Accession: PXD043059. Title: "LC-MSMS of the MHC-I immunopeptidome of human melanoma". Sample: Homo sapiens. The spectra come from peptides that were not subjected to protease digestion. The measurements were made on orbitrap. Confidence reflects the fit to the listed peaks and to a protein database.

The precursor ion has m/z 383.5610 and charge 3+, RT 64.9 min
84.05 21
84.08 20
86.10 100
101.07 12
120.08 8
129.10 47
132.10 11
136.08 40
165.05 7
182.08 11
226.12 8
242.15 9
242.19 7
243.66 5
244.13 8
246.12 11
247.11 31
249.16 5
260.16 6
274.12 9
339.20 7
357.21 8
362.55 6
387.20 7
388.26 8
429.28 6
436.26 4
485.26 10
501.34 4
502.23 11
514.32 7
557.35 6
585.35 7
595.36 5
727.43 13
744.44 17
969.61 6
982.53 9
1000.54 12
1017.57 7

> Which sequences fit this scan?
* QYLDKLKQL: 0.99

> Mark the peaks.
[(84.05, "imm(Q-NH3)"), (84.08, "imm(K-NH3)"), (86.10, "imm(L/I)"), (101.07, "a(1)"), (132.10, "y(1)"), (136.08, "imm(Y)"), (242.15, "y(2)-H2O"), (242.19, "internal KL"), (244.13, "internal DK"), (260.16, "y(2)"), (274.12, "b(2)-H2O"), (387.20, "b(3)-H2O"), (388.26, "y(3)"), (429.28, "y(7)++"), (436.26, "b(7)-H2O++"), (501.34, "y(4)"), (502.23, "b(4)-H2O"), (1000.54, "b(8)-NH3"), (1017.57, "b(8)")]

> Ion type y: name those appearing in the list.
y1, y2, y3, y4 and y7.

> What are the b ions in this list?
b8.

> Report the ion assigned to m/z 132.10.
Identity of m/z 132.10: y(1) - the last residue (L), charge 1+.

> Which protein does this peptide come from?
Mediator of RNA polymerase II transcription subunit 15 (MED15, Q96RN5), residues 531 to 539.